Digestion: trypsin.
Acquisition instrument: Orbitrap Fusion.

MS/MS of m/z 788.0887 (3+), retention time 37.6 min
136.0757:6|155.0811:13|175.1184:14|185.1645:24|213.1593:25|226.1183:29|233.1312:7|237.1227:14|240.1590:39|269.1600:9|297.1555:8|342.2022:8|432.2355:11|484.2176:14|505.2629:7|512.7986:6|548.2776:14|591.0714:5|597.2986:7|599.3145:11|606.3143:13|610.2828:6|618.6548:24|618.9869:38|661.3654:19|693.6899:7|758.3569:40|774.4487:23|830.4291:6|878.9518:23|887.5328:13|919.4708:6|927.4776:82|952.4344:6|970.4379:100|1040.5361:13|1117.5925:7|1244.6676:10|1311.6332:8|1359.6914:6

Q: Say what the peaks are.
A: 175.1184 [y1], 548.2776 [y5], 661.3654 [y6], 774.4487 [y7], 887.5328 [y8], 512.7986 [y9 2+], 1244.6676 [y11], 1359.6914 [y12], 830.4291 [y16 2+], 878.9518 [y17 2+], 927.4776 [y18 2+], 693.6899 [y21 3+], 213.1593 [b2], 185.1645 [a2], 226.1183 [internal-APG], 297.1555 [internal-APGA], 136.0757 [imm. Y]

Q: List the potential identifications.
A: IVAPGAPPTGAADYGHLLLTNSAR, probability 0.99